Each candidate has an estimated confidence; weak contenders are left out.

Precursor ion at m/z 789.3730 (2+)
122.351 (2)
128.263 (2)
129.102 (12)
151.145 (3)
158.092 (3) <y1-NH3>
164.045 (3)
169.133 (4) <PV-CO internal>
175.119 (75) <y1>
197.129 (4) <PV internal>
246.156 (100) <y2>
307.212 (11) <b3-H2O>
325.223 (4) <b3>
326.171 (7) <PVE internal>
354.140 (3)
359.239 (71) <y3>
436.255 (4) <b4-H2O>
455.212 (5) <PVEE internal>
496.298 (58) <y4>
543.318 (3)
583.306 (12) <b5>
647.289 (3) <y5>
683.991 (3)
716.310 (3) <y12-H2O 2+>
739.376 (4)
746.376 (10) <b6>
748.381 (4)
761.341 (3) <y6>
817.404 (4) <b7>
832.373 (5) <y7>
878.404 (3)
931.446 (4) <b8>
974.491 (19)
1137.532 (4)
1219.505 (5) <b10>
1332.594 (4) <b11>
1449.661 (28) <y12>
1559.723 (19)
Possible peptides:
#1 KPVEEYANC[Trioxidation]HLAR, 90%
Formula: C66H104N20O23S; Monoisotopic mass: 1576.7304 Da; Mass error: +0.7 ppm; Share of listed intensity explained: 83%; Species: Homo sapiens; Observed mass: 1576.731 Da

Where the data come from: Organism: Homo sapiens. Experimental condition: material: cerebrospinal fluid. Digested with trypsin. Spectrometer: Q Exactive. Processing: isotope clusters collapsed and converted to charge 1; other peaks left as measured.